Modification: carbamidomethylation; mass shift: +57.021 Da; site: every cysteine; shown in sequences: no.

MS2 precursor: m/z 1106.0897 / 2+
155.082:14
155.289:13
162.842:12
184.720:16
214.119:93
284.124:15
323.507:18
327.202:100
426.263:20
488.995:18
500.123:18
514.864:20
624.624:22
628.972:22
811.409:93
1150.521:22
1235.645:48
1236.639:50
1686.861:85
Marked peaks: y7 = 811.409, y11 = 1235.645, y16 = 1686.861, b2 +VN = 214.119, b3 +L = 327.202, b4 +V = 426.263, int(PG) = 155.082, int(GPE) = 284.124, y11 isotope = 1236.639
Match: VNLVVPGPEAPLVDGVEGFFR
Assignment confidence: probable, 90%
PTMs: none | Molecular formula: C103H159N25O29 | Calculated monoisotopic mass: 2210.1736 Da | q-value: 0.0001 | Neutral mass: 2210.165 Da

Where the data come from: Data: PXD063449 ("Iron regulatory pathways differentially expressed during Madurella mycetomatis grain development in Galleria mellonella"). The specimen is from Madurella mycetomatis. Madurella mycetomatis grain formation was studied in a Galleria mellonella larval infection model by transcriptomics. Experimental condition: strain: MM55; material: mycelia; treatment: iron limitation; time: 7 days; medium: iron-deplete yeast nitrogen base with glucose and glutamine, pH 6.5; extract: SDS lysate, FASP tryptic digest. Protease: trypsin. The spectra come from Q Exactive, and fragmentation was by HCD.